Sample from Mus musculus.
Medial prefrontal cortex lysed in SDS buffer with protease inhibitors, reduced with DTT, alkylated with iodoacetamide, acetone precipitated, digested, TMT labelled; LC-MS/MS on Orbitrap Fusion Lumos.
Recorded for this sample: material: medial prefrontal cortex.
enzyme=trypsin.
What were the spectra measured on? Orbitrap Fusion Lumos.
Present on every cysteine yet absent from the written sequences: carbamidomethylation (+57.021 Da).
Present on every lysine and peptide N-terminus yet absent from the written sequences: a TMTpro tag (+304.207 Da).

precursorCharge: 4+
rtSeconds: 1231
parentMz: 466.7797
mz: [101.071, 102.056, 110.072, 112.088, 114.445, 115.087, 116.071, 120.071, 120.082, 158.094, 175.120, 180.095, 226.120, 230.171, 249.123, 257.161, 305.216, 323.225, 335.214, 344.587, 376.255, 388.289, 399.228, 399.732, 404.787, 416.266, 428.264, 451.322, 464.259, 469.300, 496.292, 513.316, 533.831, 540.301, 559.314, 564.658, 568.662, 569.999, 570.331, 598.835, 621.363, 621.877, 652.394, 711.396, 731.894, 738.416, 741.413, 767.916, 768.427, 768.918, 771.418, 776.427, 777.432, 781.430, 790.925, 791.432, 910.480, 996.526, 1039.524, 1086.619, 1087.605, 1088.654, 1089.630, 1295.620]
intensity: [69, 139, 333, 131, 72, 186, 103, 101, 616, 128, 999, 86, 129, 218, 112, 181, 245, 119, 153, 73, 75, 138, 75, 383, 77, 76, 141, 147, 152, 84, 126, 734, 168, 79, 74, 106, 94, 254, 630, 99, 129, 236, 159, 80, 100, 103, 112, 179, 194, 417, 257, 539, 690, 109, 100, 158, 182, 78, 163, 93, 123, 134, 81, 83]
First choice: AKEEERPQIR - 0.99
Elemental formula: C68[13C]14H140N20[15N]4O24
Precursor mass error: +3.9 ppm
Matched intensity: 37%
Bonds covered: 8 of 9
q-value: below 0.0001
Organism: Mus musculus
Precursor neutral mass: 1863.090 Da
Order taken from the database: Q8-I9
What each peak is:
  175.12 y1
  416.27 y3
  513.32 y4
  257.16 y4^2
  335.21 y5^2
  399.73 y6^2
  464.26 y7^2
  376.26 b1
  404.79 b2^2
  469.30 b3^2
  533.83 b4^2
  158.09 y1-NH3
  399.23 y3-NH3
  496.29 y4-NH3
  652.39 y5-NH3
  781.43 y6-NH3
  910.48 y7-NH3
  1039.52 y8-NH3
  101.07 Q immonium
  102.06 E immonium
  112.09 R-NH3 immonium
  305.22 cleaved tag